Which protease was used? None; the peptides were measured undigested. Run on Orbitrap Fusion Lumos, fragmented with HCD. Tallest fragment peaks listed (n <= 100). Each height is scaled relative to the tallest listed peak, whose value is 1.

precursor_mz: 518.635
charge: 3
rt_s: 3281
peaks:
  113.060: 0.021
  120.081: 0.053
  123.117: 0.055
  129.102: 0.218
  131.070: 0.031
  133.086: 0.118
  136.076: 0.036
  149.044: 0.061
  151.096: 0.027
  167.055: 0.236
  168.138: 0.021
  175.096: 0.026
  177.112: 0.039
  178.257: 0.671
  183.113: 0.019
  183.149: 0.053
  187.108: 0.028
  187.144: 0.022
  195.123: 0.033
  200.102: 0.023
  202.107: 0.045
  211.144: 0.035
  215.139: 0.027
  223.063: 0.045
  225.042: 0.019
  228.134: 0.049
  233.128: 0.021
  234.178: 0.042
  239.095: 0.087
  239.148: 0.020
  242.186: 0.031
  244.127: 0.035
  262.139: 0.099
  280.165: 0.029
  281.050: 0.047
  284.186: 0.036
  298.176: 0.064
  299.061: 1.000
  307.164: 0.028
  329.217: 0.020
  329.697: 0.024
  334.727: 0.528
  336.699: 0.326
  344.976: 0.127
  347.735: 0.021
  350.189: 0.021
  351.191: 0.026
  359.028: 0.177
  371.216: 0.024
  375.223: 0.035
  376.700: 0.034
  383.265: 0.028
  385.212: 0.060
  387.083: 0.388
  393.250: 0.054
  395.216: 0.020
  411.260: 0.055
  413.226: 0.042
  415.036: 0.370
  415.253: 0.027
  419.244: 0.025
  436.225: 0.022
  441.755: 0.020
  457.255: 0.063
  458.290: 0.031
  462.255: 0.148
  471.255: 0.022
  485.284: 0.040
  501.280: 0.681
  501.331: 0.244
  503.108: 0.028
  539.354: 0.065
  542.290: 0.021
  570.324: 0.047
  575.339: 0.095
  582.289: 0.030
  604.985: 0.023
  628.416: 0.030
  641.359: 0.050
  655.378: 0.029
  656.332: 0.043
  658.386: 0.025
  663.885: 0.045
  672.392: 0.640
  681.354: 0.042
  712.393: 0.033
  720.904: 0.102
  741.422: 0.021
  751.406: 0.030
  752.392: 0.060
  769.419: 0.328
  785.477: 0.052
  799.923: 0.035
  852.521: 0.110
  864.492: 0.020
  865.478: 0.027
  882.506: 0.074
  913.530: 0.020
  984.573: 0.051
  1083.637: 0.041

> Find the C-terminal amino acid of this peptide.
The residue is aspartate (D).

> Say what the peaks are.
262.14 is y2 +KD, 375.22 is y3 +L, 462.26 is y4 +S, 575.34 is y5 +L, 672.39 is y6 +P, 336.70 is y6^2+, 785.48 is y7 +L, 913.53 is y8 +Q, 984.57 is y9 +A, 1083.64 is y10 +V, 663.89 is y12^2+ +DK, 720.90 is y13^2+ +N, 228.13 is b2 +IN, 471.26 is b4 +DK, 570.32 is b5 +V, 641.36 is b6 +A, 769.42 is b7 +Q, 385.21 is b7^2+, 882.51 is b8 +L, 441.76 is b8^2+, 244.13 is y2-18, 712.39 is y13-17^2+, 751.41 is b7-18, 752.39 is b7-17, 376.70 is b7-17^2+, 864.49 is b8-18, 865.48 is b8-17, 741.42 is a7, 280.17 is PLS-18 internal, 298.18 is PLS internal, 329.22 is SLK internal, 411.26 is LPLS internal, 539.35 is PLSLK internal

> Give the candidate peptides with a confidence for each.
INDKVAQLPLSLKD 0.99